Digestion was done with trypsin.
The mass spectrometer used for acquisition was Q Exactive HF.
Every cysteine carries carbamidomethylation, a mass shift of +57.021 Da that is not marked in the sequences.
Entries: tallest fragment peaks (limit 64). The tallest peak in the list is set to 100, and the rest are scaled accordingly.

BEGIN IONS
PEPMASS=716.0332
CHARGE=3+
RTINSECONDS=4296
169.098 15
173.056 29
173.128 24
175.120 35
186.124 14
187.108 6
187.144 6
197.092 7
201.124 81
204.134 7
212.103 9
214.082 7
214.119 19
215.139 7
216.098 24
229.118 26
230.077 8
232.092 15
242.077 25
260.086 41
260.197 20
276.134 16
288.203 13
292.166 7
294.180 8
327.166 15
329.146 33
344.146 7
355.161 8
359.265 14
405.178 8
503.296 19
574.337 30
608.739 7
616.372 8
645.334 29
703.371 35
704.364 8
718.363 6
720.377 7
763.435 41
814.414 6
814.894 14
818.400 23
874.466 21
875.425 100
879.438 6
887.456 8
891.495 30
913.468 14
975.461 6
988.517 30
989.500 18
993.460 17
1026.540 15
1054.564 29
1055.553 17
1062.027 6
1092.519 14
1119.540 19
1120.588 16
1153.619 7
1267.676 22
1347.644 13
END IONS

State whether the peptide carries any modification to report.
No, none.

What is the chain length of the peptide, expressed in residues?
18 residues.

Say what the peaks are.
y2 260.197
y3 359.265
y5 616.372
y6 763.435
y7 891.495
y8 1054.564
y9 1153.619
y10 1267.676
y14++ 887.456
b2 173.056
b3 260.086
b8 879.438
b9 993.460
b10 1092.519
y7-NH3 874.466
b3-H2O 242.077
b4-H2O 355.161
b9-H2O 975.461
a3 232.092
int FQE 405.178

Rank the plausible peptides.
DGSITNYKNVYQFQEVLK
ID confidence: near certain, 99%

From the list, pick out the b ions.
b2, b3, b8, b9 and b10.